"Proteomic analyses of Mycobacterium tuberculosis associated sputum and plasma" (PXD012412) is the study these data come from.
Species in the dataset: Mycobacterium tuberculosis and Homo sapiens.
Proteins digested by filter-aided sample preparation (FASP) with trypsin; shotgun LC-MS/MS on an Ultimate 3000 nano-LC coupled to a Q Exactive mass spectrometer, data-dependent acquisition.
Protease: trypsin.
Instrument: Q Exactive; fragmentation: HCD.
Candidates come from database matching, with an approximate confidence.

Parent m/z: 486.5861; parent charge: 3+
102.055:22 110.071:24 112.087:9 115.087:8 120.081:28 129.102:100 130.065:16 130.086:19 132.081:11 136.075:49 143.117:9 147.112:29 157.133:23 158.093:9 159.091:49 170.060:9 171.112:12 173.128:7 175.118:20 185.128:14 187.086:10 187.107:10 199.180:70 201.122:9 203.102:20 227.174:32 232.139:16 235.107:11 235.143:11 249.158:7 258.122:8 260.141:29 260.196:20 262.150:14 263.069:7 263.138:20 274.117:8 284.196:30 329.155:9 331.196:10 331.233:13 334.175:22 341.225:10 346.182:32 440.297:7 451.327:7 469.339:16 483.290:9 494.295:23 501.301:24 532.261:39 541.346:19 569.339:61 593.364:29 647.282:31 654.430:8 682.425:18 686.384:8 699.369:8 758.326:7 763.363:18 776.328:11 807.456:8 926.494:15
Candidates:
- ALRVELEDWNGR [0.99]
Molecular formula: C63H100N20O20 | Monoisotopic mass: 1456.7423 Da | Mass error: -4.0 ppm | Matched intensity: 35% | Cleavages seen: 10 of 11 | Protein match: Fibrinogen gamma chain (FGG, P02679) | Position in protein: 271-282 | Observed mass: 1456.736 Da | Peptide ends: one end was not made by the enzyme
Explained peaks: y1 175.118, y2 232.139, y3 346.182, y4 532.261, y5 647.282, y6 776.328, b2 185.128, b3 341.225, b4 440.297, b5 569.339, b6 682.425, b8 926.494, y1-NH3 158.093, y3-NH3 329.155, y4-NH3²⁺ 258.122, y6-H2O 758.326, a2 157.133, a5 541.346, a6 654.430, imm. E 102.055, imm. R-NH3 112.087, imm. W 159.091